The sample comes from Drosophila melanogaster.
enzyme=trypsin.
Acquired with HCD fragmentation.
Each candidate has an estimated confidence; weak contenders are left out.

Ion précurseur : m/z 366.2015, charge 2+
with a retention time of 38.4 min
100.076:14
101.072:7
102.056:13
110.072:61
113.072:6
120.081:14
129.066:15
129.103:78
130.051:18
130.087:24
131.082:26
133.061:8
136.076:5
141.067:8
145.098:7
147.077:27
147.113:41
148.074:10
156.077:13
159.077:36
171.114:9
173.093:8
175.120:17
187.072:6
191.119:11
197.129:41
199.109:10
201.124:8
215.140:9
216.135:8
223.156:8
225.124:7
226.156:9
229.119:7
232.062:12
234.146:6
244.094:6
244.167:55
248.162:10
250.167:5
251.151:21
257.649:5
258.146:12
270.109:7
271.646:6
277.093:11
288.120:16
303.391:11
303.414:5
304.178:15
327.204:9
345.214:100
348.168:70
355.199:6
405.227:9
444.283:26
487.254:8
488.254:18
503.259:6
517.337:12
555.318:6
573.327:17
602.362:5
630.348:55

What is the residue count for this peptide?
7 residues.

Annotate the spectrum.
345.21 (y3); 129.10 (y1-H2O); 630.35 (y6); 147.11 (y1); 159.08 (b2); 131.08 (a2); 444.28 (y4); 130.09 (y1-NH3); 573.33 (y5); 288.12 (b3); 102.06 (imm. E); 248.16 (y2); 327.20 (y3-H2O); 141.07 (b2-H2O); 270.11 (b3-H2O); 555.32 (y5-H2O)

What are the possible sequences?
* TGEVPTK - firm

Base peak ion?
The signal at m/z 345.214 corresponds to y3, namely the last 3 residues (PTK), charge 1+.

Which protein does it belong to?
Probable citrate synthase, mitochondrial (Cs1, Q9W401), residues 126 to 132; number of other genes with the same peptide: 1.